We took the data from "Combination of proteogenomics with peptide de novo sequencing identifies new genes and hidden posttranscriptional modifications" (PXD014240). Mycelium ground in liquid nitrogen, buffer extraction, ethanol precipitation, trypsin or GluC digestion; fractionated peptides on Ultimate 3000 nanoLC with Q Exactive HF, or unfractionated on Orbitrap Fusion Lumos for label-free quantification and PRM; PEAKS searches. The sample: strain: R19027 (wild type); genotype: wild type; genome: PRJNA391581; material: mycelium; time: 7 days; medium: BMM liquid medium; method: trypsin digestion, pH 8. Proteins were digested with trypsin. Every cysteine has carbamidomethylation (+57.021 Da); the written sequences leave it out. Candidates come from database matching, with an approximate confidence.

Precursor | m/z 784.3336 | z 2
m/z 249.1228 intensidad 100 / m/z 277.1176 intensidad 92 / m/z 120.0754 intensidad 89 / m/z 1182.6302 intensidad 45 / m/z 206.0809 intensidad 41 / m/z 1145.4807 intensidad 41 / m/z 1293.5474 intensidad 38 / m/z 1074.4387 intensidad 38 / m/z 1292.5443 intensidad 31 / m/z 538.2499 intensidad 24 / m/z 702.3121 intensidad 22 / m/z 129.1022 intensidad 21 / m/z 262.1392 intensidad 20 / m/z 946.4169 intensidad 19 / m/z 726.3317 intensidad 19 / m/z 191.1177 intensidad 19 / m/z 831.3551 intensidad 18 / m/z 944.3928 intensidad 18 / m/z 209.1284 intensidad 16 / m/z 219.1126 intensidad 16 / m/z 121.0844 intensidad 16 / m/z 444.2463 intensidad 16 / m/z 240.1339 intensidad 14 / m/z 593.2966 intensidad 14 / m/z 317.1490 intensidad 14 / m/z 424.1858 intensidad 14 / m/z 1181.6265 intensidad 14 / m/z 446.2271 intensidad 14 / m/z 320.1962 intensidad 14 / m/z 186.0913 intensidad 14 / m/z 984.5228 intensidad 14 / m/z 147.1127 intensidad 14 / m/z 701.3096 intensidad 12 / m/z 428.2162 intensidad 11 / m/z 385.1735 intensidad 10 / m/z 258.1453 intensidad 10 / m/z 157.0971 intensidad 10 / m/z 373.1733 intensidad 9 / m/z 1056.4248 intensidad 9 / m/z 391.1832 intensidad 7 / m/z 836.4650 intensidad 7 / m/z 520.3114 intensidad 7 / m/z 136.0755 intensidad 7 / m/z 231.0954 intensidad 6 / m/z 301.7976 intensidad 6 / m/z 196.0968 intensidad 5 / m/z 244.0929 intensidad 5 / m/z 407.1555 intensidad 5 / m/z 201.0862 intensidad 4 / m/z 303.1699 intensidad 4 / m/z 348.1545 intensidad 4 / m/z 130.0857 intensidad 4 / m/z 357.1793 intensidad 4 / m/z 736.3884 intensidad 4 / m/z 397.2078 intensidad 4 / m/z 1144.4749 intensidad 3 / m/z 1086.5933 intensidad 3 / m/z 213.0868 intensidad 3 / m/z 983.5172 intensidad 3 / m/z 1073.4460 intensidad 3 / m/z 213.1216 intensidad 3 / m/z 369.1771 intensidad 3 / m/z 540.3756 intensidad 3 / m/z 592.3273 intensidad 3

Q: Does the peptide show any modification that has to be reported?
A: Nope.

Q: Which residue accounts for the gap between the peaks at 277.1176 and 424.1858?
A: Observed 147.0682, residue mass 147.0684, matched to phenylalanine (F).

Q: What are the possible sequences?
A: FEFAENEYFEDK, high

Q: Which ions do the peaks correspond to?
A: 129.10 (y1-H2O); 130.09 (y1-NH3); 136.08 (imm. Y); 147.11 (y1); 249.12 (a2); 262.14 (y2); 277.12 (b2); 348.15 (internal-EFA); 373.17 (y3-H2O); 391.18 (y3); 407.16 (internal-NEY); 424.19 (b3); 538.25 (y4); 701.31 (y5); 944.39 (y7); 1056.42 (y8-NH3); 1073.45 (y8); 1144.47 (y9)

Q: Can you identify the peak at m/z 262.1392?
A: For m/z 262.1392, the assignment is y2: the last 2 residues (DK), charge 1+.

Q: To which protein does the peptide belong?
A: Nap family protein (SMACR_02618, A0A8S9A0E1), residues 106 to 117.

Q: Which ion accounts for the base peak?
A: The ion a2 accounts for m/z 249.1228: the first 2 residues (FE), charge 1+, minus CO.